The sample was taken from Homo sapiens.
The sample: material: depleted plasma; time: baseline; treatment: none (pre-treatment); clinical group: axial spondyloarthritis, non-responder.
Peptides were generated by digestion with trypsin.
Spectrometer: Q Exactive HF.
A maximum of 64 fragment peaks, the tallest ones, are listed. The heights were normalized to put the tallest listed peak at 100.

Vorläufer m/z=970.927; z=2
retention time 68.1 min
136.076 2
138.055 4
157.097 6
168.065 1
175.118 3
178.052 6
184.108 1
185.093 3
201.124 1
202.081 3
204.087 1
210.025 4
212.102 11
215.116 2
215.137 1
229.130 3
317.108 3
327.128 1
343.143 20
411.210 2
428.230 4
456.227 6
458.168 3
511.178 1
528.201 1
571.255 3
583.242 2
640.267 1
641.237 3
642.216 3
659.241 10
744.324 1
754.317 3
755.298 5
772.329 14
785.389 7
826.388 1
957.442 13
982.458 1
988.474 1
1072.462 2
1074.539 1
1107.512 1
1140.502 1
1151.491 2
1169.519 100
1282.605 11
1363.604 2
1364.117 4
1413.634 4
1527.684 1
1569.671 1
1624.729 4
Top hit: NSDPNMIPDGDFNSYVR, confident
Mods: none
Formula: C82H121N23O30S
Theoretical neutral mass: 1939.8370 Da
Order not fixed by the main ion series: N1-S2, G10-D11, F12-V16
Fragment ions:
y1 175.118
y6 785.389
y8 957.442
y9 1072.462
y10 1169.519
y11 1282.605
y12 1413.634
y13 1527.684
y14 1624.729
b2 202.081
b3 317.108
b5 528.201
b6 659.241
b7 772.329
y10-H2O 1151.491
b5-NH3 511.178
b6-H2O 641.237
b6-NH3 642.216
b7-H2O 754.317
b7-NH3 755.298
internal PN-CO 184.108
internal PN 212.102
internal DPN 327.128
internal PNM 343.143
internal PNMI 456.227
internal DPNM 458.168
immonium Y 136.076